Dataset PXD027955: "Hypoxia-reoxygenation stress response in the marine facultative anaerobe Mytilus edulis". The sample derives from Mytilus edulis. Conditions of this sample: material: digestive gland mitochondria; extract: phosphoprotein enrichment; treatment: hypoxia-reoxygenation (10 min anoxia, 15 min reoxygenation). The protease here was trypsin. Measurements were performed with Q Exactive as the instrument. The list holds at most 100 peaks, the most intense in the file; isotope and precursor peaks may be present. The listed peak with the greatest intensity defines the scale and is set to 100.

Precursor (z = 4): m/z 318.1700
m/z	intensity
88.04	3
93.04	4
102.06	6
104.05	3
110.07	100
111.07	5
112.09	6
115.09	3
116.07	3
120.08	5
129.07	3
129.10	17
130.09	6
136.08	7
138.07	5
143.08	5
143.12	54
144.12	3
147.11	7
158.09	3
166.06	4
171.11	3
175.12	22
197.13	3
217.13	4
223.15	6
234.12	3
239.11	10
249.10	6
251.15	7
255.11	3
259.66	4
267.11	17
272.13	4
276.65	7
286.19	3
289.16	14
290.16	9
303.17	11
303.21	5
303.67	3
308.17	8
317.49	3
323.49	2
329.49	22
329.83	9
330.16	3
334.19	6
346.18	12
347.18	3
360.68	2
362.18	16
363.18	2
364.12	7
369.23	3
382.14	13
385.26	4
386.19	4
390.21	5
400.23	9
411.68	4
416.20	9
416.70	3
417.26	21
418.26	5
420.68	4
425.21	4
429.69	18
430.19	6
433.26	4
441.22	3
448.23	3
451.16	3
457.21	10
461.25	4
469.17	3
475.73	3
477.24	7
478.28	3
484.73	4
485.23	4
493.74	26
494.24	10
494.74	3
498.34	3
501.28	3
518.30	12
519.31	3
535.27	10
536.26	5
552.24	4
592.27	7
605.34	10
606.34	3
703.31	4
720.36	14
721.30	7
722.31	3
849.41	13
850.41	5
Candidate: LGIHEDSTNRK (confidence 0.99)
Modified residues: none | Chemical formula: C52H88N18O19 | Precursor mass error: +2.8 ppm | Matched intensity: 64% | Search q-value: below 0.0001 | Protein: HSP90A (MEDL_57432, A0A8S3UNI6) | Location: 696-706 | Taxon: Mytilus edulis | Measured neutral mass: 1268.651 Da | Residues whose order the peaks leave open: none
Fragment ions: 110.07 is immonium H | 143.12 is a2 | 493.74 is y8²⁺ | 329.49 is y8³⁺ | 417.26 is y3 | 129.10 is y1-H2O | 267.11 is internal HE | 720.36 is y6 | 849.41 is y7 | 382.14 is internal HED | 518.30 is y4 | 303.17 is y5²⁺ | 494.24 is y8²⁺ M+1 | 605.34 is y5 | 239.11 is internal HE-CO | 329.83 is y8³⁺ M+1 | 400.23 is y3-NH3 | 416.20 is y7-H2O²⁺ | 308.17 is internal GIH | 147.11 is y1 | 364.12 is internal HED-H2O | 251.15 is internal IH | 223.15 is internal IH-CO | 130.09 is y1-NH3 | 249.10 is internal HE-H2O | 102.06 is immonium E | 112.09 is immonium R-NH3 | 303.21 is y2 | 418.26 is y3 M+1 | 111.07 is immonium H M+1 | 850.41 is y7 M+1 | 425.21 is y7²⁺ | 484.73 is y8-H2O²⁺ | 259.66 is y4²⁺ | 386.19 is y10³⁺ | 144.12 is a2 M+1 | 606.34 is y5 M+1 | 494.74 is y8²⁺ M+2 | 330.16 is y8³⁺ M+2 | 501.28 is y4-NH3 | 171.11 is b2 | 286.19 is y2-NH3 | 519.31 is y4 M+1 | 88.04 is immonium D | 303.67 is y5²⁺ M+1 | 469.17 is internal HEDS | 416.70 is y7-H2O²⁺ M+1 | 360.68 is y6²⁺